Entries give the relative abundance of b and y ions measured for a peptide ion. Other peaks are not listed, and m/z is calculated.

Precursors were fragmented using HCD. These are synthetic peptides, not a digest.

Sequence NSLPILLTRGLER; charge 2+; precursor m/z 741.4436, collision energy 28
175.119:1.000 [y1]
202.082:0.479 [b2]
304.162:0.044 [y2]
315.166:0.490 [b3]
474.267:0.323 [y4]
479.296:0.039 [y8²⁺]
584.364:0.832 [y10²⁺]
640.906:0.280 [y11²⁺]
684.422:0.067 [y12²⁺]
731.416:0.056 [y6]
844.500:0.045 [y7]
1008.620:0.152 [b9]
1167.721:0.398 [y10]
1178.726:0.045 [b11]
1307.768:0.729 [b12]

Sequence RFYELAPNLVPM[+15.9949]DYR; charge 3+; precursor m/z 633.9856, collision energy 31
175.119:0.097 [y1]
338.182:0.368 [y2]
349.152:0.250 [y5²⁺]
390.706:0.031 [b6²⁺]
439.232:0.019 [b7²⁺]
453.209:0.046 [y3]
467.240:0.018 [b3]
552.795:0.102 [b9²⁺]
560.776:0.039 [y9²⁺]
596.283:0.105 [b4]
600.245:0.028 [y4]
697.297:1.000 [y5]
709.367:0.209 [b5]
780.404:0.840 [b6]
796.366:0.142 [y6]
909.450:0.045 [y7]
991.500:0.520 [b8]
1023.493:0.043 [y8]
1104.584:0.240 [b9]
1120.546:0.050 [y9]
1203.652:0.059 [b10]

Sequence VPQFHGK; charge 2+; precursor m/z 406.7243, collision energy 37
147.113:0.132 [y1]
197.128:0.063 [b2]
204.134:0.511 [y2]
325.187:0.009 [b3]
341.193:1.000 [y3]
357.190:0.634 [y6²⁺]
488.262:0.548 [y4]
616.320:0.416 [y5]
713.373:0.291 [y6]

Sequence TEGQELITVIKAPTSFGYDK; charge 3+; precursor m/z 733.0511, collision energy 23
147.113:0.004 [y1]
231.098:0.406 [b2]
262.140:0.004 [y2]
288.119:0.034 [b3]
416.178:0.046 [b4]
457.716:0.022 [y8²⁺]
482.225:0.003 [y4]
493.235:0.011 [y9²⁺]
545.220:0.033 [b5]
557.282:0.027 [y10²⁺]
613.824:0.032 [y11²⁺]
642.364:0.028 [b12²⁺]
658.304:0.023 [b6]
663.359:0.018 [y12²⁺]
713.882:0.082 [y13²⁺]
770.424:0.084 [y14²⁺]
826.967:0.106 [y15²⁺]
872.436:0.004 [b8]
891.488:0.184 [y16²⁺]
914.425:0.081 [y8]
955.517:0.054 [y17²⁺]
971.504:0.014 [b9]
984.028:1.000 [y18²⁺]
1048.549:0.051 [y19²⁺]
1084.589:0.012 [b10]
1113.557:0.023 [y10]
1226.642:0.017 [y11]
1426.758:0.005 [y13]

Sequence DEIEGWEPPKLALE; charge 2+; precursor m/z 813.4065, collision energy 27
148.060:0.099 [y1]
245.077:0.320 [b2]
261.145:0.195 [y2]
332.182:0.024 [y3]
358.161:0.186 [b3]
384.237:0.007 [y7²⁺]
445.266:0.011 [y4]
487.203:0.106 [b4]
541.798:0.003 [y9²⁺]
544.225:0.077 [b5]
573.361:0.016 [y5]
591.277:0.014 [b10²⁺]
634.830:0.012 [y11²⁺]
647.819:0.038 [b11²⁺]
670.413:0.051 [y6]
683.338:0.084 [b12²⁺]
691.372:0.019 [y12²⁺]
730.304:0.125 [b6]
739.880:0.042 [b13²⁺]
767.466:1.000 [y7]
859.347:0.144 [b7]
896.509:0.155 [y8]
956.400:0.011 [b8]
1082.588:0.052 [y9]
1139.609:0.153 [y10]
1181.547:0.006 [b10]
1268.652:0.064 [y11]
1294.631:0.020 [b11]
1365.668:0.050 [b12]
1381.736:0.004 [y12]
1478.753:0.003 [b13]

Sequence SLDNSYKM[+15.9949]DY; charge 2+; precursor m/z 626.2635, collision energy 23
182.081:0.235 [y1]
201.123:0.482 [b2]
297.108:0.205 [y2]
316.150:0.230 [b3]
430.193:0.068 [b4]
444.144:0.101 [y3]
517.225:0.106 [b5]
526.206:0.076 [y8²⁺]
535.727:0.308 [b9²⁺]
572.238:0.240 [y4]
582.747:0.037 [y9²⁺]
680.289:0.047 [b6]
735.302:0.239 [y5]
808.384:0.059 [b7]
822.334:0.239 [y6]
936.377:0.290 [y7]
955.419:0.156 [b8]
1051.404:1.000 [y8]
1070.446:0.285 [b9]

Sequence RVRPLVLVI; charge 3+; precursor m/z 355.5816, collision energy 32
132.102:0.521 [y1]
206.643:0.026 [b3²⁺]
231.170:0.028 [y2]
311.711:0.221 [b5²⁺]
361.245:0.812 [b6²⁺]
412.278:0.053 [b3]
417.787:1.000 [b7²⁺]
467.321:0.105 [b8²⁺]
622.415:0.047 [b5]
721.483:0.145 [b6]
834.567:0.143 [b7]

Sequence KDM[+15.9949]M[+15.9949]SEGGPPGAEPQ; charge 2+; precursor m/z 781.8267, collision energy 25
147.076:0.050 [y1]
244.129:1.000 [y2]
373.172:0.043 [y3]
391.165:0.003 [b3]
434.662:0.001 [b8²⁺]
483.189:0.006 [b9²⁺]
501.230:0.003 [y5]
531.715:0.006 [b10²⁺]
538.200:0.006 [b4]
560.226:0.016 [b11²⁺]
595.744:0.024 [b12²⁺]
598.283:0.030 [y6]
625.232:0.007 [b5]
660.266:0.057 [b13²⁺]
695.336:0.077 [y7]
708.792:0.023 [b14²⁺]
752.357:0.014 [y8]
754.275:0.035 [b6]
809.379:0.020 [y9]
811.296:0.016 [b7]
868.318:0.063 [b8]
938.421:0.003 [y10]
965.370:0.025 [b9]
1025.453:0.003 [y11]
1062.423:0.006 [b10]
1119.445:0.014 [b11]
1172.489:0.003 [y12]
1190.482:0.059 [b12]
1319.524:0.328 [y13]

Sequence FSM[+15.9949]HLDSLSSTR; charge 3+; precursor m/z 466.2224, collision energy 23
175.119:0.026 [y1]
182.103:0.005 [y3²⁺]
225.619:0.081 [y4²⁺]
235.108:0.051 [b2]
260.105:0.005 [b4²⁺]
276.167:0.031 [y2]
282.161:0.037 [y5²⁺]
325.677:0.012 [y6²⁺]
363.199:0.214 [y3]
374.160:0.164 [b6²⁺]
417.676:0.105 [b7²⁺]
439.733:0.005 [y8²⁺]
450.231:1.000 [y4]
474.218:0.065 [b8²⁺]
508.262:0.054 [y9²⁺]
517.734:0.036 [b9²⁺]
519.202:0.046 [b4]
563.315:0.081 [y5]
581.780:0.156 [y10²⁺]
625.296:0.451 [y11²⁺]
632.286:0.029 [b5]
650.347:0.126 [y6]
747.313:0.050 [b6]
765.374:0.088 [y7]
834.345:0.196 [b7]
878.458:0.019 [y8]
947.429:0.034 [b8]
1015.517:0.005 [y9]

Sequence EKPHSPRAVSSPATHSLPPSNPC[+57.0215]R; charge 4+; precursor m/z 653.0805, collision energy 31
175.119:0.015 [y1]
258.145:0.030 [b2]
355.198:0.012 [b3]
365.669:0.046 [y6²⁺]
414.195:0.829 [y7²⁺]
432.202:0.021 [y3]
470.737:0.015 [y8²⁺]
492.257:0.015 [b4]
528.274:0.089 [b15³⁺]
557.285:0.241 [b16³⁺]
579.289:0.015 [b5]
582.783:0.046 [y10²⁺]
588.810:0.069 [b11²⁺]
594.980:0.057 [b17³⁺]
627.331:0.018 [b18³⁺]
633.277:0.033 [y5]
637.336:0.014 [b12²⁺]
672.855:0.023 [b13²⁺]
723.378:0.073 [b14²⁺]
730.330:0.209 [y6]
752.375:0.027 [y21³⁺]
784.726:0.446 [y22³⁺]
791.908:0.039 [b15²⁺]
827.383:1.000 [y7]
835.424:0.043 [b16²⁺]
891.966:0.070 [b17²⁺]
940.467:0.085 [y8]
1027.499:0.101 [y9]

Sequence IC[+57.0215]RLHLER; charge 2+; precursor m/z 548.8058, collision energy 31
175.119:1.000 [y1]
274.122:0.080 [b2]
304.162:0.066 [y2]
340.687:0.088 [b5²⁺]
397.229:0.070 [b6²⁺]
412.248:0.089 [y6²⁺]
417.246:0.104 [y3]
430.223:0.137 [b3]
461.750:0.197 [b7²⁺]
492.264:0.127 [y7²⁺]
543.307:0.062 [b4]
554.305:0.210 [y4]
667.389:0.246 [y5]
680.366:0.118 [b5]
793.450:0.111 [b6]
922.493:0.644 [b7]

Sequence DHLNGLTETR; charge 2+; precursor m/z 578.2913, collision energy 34
175.119:0.098 [y1]
253.093:1.000 [b2]
276.167:0.180 [y2]
366.177:0.241 [b3]
405.209:0.017 [y3]
480.220:0.035 [b4]
506.257:0.058 [y4]
520.778:0.105 [y9²⁺]
537.242:0.023 [b5]
619.341:0.036 [y5]
650.326:0.016 [b6]
676.362:0.174 [y6]
751.373:0.006 [b7]
790.405:0.446 [y7]
880.416:0.009 [b8]
903.489:0.342 [y8]

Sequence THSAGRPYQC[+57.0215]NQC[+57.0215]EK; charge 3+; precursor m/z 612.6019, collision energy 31
147.113:0.044 [y1]
239.114:0.440 [b2]
276.155:0.021 [y2]
326.146:0.043 [b3]
436.186:0.039 [y3]
613.750:0.018 [y9²⁺]
720.311:0.044 [y11²⁺]
755.830:0.197 [y12²⁺]
780.825:0.014 [b13²⁺]
799.346:1.000 [y13²⁺]
838.318:0.025 [y6]
845.346:0.015 [b14²⁺]
1226.493:0.021 [y9]